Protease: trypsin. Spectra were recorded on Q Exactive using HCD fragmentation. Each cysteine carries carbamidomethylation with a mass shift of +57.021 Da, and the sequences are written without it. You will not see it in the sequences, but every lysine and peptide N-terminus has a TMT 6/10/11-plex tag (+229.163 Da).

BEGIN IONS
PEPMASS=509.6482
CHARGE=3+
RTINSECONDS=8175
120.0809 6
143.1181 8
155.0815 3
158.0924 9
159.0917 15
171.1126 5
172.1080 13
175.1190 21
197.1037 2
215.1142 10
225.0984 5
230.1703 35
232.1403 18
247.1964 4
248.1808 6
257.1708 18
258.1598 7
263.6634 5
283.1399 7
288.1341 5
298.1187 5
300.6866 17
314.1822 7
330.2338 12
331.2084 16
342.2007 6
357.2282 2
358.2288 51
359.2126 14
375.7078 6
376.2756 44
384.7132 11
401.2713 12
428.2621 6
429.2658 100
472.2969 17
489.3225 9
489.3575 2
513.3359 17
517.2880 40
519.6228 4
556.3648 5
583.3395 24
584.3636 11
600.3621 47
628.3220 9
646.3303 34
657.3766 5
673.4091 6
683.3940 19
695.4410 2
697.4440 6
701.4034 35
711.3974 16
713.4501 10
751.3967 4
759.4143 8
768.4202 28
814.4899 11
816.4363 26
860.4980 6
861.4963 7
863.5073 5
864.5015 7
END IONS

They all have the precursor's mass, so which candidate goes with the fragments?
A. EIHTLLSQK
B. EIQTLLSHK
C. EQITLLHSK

B, which is EIQTLLSHK.

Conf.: 0.99
Annotated peaks: y1 at 376.28; y2 at 513.34; y2++ at 257.17; y3++ at 300.69; y4 at 713.45; y4++ at 357.23; b1 at 359.21; b2 at 472.30; b4 at 701.40; b5 at 814.49; y4-H2O at 695.44; b4-H2O at 683.39; a4 at 673.41; whole tag at 230.17